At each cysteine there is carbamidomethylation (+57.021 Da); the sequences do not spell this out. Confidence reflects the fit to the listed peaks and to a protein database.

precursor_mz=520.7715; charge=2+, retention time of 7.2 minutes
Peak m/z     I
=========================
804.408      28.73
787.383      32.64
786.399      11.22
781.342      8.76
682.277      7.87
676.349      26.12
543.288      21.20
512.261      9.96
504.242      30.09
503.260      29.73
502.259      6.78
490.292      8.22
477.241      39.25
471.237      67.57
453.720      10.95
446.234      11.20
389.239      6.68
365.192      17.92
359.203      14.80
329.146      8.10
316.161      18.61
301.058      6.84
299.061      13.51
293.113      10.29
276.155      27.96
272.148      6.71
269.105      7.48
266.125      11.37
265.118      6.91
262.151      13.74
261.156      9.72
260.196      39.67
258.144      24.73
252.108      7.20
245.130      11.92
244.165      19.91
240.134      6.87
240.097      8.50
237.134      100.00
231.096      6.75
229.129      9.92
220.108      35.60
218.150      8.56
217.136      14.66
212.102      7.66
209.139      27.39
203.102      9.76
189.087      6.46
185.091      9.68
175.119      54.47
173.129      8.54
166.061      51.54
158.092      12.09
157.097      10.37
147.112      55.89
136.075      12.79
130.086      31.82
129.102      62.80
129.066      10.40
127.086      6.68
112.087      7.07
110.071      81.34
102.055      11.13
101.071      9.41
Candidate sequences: {"VHQGETELK": 0.99}
Theoretical neutral mass: 1039.5298 Da | Share of listed intensity explained: 50% | Cleavages seen: 6 of 8 | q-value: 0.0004 | Neutral mass: 1039.528 Da | Termini: one end was not made by the enzyme
Ions assigned: {"y1+": 147.112, "y2+": 260.196, "y3+": 389.239, "y6+": 676.349, "y7+": 804.408, "y8++": 471.237, "b2+": 237.134, "b3+": 365.192, "b7+": 781.342, "y1-H2O+": 129.102, "y1-NH3+": 130.086, "y7-H2O+": 786.399, "y7-NH3+": 787.383, "a2+": 209.139, "p-NH3++": 512.261, "ET-CO internal": 203.102, "ET internal": 231.096, "HQ internal": 266.125, "Imm-Q": 101.071, "Imm-E": 102.055, "Imm-H": 110.071}

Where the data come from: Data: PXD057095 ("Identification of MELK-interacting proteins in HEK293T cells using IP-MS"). The origin of the sample is Homo sapiens. Sample details: strain: HEK293T; material: cell lysate; extract: anti-FLAG immunoprecipitate, 3×FLAG peptide eluate; time: 48 h after transfection. Protein digestion was performed with trypsin. Mass spectrometer Q Exactive HF, fragmentation HCD.